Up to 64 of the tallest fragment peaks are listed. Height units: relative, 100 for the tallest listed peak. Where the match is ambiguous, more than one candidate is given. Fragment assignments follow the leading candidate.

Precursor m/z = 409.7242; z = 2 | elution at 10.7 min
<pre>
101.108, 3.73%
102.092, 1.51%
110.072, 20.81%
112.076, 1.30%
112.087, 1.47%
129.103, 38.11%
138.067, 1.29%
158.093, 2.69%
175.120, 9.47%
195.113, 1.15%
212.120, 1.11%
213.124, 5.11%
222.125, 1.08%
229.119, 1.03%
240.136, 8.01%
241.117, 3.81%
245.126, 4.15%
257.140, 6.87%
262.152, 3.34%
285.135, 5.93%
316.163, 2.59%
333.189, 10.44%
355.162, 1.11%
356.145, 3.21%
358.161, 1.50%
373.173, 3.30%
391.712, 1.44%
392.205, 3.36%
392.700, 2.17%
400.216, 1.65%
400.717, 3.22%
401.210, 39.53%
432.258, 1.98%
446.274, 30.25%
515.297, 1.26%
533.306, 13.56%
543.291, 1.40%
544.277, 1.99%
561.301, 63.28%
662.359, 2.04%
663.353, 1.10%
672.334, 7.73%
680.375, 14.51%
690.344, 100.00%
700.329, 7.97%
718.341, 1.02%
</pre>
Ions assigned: 690.344 -> y6, 561.301 -> y5, 401.210 -> precursor-NH3(2+), 446.274 -> y4, 333.189 -> y3, 175.120 -> y1, 240.136 -> b2-H2O, 672.334 -> y6-H2O, 245.126 -> y2-NH3, 241.117 -> b2-NH3, 101.108 -> a1, 262.152 -> y2, 373.173 -> b3, 400.717 -> precursor-H2O(2+), 356.145 -> b3-NH3, 158.093 -> y1-NH3, 316.163 -> y3-NH3, 544.277 -> y5-NH3, 358.161 -> int. EDL, 112.087 -> immonium R-NH3, 543.291 -> y5-H2O, 355.162 -> b3-H2O, 229.119 -> int. DL
Peptide matches:
  KEDLASR, high, 99%
PTMs: none | Share of listed intensity explained: 69% | Bonds covered: 6 of 6 | Protein: Sulfite reductase, dissimilatory-type subunit beta (dsvB, P45575) | Protein's organism: Nitratidesulfovibrio vulgaris | Measured neutral mass: 817.434 Da | Termini: one end was not made by the enzyme | Residues whose order the peaks leave open: none

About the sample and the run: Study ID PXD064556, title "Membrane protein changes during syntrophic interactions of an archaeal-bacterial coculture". The study covers Nitratidesulfovibrio vulgaris str. Hildenborough and Methanococcus maripaludis S2. Sample conditions: material: whole cells; medium: CCMA medium, anaerobic, 37 °C; time: stationary phase. The proteins underwent trypsin digestion. For these measurements the instrument was Orbitrap Exploris 480 and fragmentation was done by HCD.